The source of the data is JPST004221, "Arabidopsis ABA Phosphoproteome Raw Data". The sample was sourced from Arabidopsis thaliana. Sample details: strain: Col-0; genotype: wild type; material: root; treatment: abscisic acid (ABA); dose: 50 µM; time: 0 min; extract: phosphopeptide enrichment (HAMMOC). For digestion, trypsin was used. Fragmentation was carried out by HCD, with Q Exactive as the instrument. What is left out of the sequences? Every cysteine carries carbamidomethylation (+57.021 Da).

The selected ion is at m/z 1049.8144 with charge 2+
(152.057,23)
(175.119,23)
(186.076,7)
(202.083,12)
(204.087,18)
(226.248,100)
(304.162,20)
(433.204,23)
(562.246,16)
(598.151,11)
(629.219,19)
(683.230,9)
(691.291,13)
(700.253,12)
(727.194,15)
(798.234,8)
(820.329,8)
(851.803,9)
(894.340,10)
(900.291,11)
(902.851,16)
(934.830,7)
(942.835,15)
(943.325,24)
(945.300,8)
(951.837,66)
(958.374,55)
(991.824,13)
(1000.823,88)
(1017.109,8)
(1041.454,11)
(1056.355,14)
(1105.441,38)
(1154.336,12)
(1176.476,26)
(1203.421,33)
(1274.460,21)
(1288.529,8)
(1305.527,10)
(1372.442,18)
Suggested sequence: NSNS(ph)DEAFS(ph)S(ph)EEEEER
Probability correct: 95%
Next best: nothing close
Modifications: phosphorylation on S4, phosphorylation on S9 and phosphorylation on S10; Calculated mass: 2097.6127 Da; Precursor error: +0.8 ppm; Share of listed intensity explained: 45%; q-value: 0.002; Neutral mass: 2097.614 Da; Residues whose order the peaks leave open: N1-S2, N3-D5
Marked peaks: 175.119 [y1+]; 304.162 [y2+]; 433.204 [y3+]; 562.246 [y4+]; 691.291 [y5+]; 820.329 [y6+]; 1154.336 [y8+]; 1372.442 [y10+]; 202.083 [b2+]; 598.151 [b5+]; 727.194 [b6+]; 798.234 [b7+]; 945.300 [b8+]; 1056.355 [y8-H3PO4+]; 1203.421 [y9-H3PO4+]; 1274.460 [y10-H3PO4+]; 900.291 [y14-H3PO4++]; 629.219 [b6-H3PO4+]; 700.253 [b7-H3PO4+]; 1000.823 [p-H3PO4++]